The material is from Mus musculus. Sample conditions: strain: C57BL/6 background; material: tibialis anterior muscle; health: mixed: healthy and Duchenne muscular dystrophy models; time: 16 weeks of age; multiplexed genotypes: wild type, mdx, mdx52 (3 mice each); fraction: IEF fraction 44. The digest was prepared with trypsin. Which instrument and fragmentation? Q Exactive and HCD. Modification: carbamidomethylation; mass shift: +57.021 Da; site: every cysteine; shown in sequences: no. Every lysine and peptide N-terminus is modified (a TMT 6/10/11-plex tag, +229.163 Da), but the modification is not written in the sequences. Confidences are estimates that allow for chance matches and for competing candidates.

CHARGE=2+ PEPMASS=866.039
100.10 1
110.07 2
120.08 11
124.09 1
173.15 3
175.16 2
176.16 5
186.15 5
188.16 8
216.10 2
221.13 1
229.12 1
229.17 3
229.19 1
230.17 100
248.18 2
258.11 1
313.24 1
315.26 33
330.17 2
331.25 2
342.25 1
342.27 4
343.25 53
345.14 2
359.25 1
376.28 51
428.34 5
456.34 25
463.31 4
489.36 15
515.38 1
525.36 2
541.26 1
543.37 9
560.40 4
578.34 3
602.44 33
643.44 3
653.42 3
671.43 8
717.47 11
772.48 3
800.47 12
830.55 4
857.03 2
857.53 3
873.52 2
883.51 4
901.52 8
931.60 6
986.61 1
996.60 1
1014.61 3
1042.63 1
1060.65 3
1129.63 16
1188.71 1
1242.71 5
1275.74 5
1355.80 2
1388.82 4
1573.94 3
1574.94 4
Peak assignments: 216.10: SQ internal; 229.12: ID internal; 230.17: cleaved tag; 258.11: QE internal; 315.26: a1; 330.17: TID internal; 343.25: b1; 345.14: SQE internal; 359.25: y1-NH3; 376.28: y1; 428.34: a2; 456.34: b2; 489.36: y2; 515.38: a3; 525.36: b3-H2O; 543.37: b3; 602.44: y3; 643.44: a4; 653.42: b4-H2O; 671.43: b4; 717.47: y4; 772.48: a5; 800.47: b5; 830.55: y5; 857.03: p-H2O^2+; 857.53: p-NH3^2+; 873.52: a6; 883.51: b6-H2O; 901.52: b6; 931.60: y6; 986.61: a7; 996.60: b7-H2O; 1014.61: b7; 1042.63: y7-H2O; 1060.65: y7; 1129.63: b8; 1188.71: y8; 1242.71: b9; 1275.74: y9; 1355.80: b10; 1388.82: y10
Likeliest peptide: IISQETIDLIK
Posterior probability: 0.99
Modified residues: only the fixed ones
Molecular formula: C73[13C]8H141N15[15N]2O23
Calculated mass: 1730.0595 Da
Share of listed intensity explained: 86%
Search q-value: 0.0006
Taxon: Mus musculus
Precursor neutral mass: 1730.063 Da
Order taken from the database: none